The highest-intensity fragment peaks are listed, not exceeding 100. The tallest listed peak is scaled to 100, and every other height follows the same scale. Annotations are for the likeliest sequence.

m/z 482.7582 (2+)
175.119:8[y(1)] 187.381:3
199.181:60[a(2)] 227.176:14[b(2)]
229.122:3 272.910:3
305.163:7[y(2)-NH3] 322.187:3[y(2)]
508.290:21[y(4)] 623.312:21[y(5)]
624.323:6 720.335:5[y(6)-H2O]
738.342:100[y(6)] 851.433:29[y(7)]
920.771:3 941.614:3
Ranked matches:
#1 LLDDSVFR, probability 99%
Mods: none; Formula: C43H69N11O14; Calculated mass: 963.5025 Da; Precursor error: -0.7 ppm; Matched intensity: 93%; Backbone bonds with an ion: 6 of 7; Residues the ladder does not order: S5-V6

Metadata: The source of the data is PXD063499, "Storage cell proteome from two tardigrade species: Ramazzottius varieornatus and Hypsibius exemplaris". The study covers Ramazzottius varieornatus and Hypsibius exemplaris. The sample: material: storage cells; treatment: starved 48 h. Proteins were digested with trypsin. Run on Orbitrap Exploris 480, fragmented with HCD.